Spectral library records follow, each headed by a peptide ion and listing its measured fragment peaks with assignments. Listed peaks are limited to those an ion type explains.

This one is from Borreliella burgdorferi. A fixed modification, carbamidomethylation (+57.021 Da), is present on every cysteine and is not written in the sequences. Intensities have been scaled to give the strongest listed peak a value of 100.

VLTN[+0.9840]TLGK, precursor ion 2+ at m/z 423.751
74.060, int 4 immonium T
84.081, int 22 immonium K-NH3
86.097, int 100 immonium L/I
101.108, int 2 immonium K
129.103, int 41 y1-H2O
130.087, int 29 y1-NH3
143.118, int 3 int(LG-CO)
147.113, int 71 y1
171.113, int 2 int(LG)
185.165, int 59 a2
186.124, int 4 y2-H2O
187.144, int 13 int(LT-CO)
189.087, int 3 int(TN[+0.9840]-CO)
197.129, int 2 int(LT-H2O)
201.124, int 3 y4-NH3++
204.135, int 24 y2
213.160, int 12 b2
215.139, int 5 int(LT)
217.082, int 9 int(TN[+0.9840])
258.145, int 17 y5-H2O++
312.156, int 2 int(LTN[+0.9840]-H2O)
330.167, int 6 int(LTN[+0.9840])
400.256, int 2 y4-H2O
418.267, int 16 y4
431.214, int 3 int(LTN[+0.9840]T)
533.294, int 8 y5
616.331, int 4 y6-H2O
634.342, int 40 y6
Probability correct: 0.95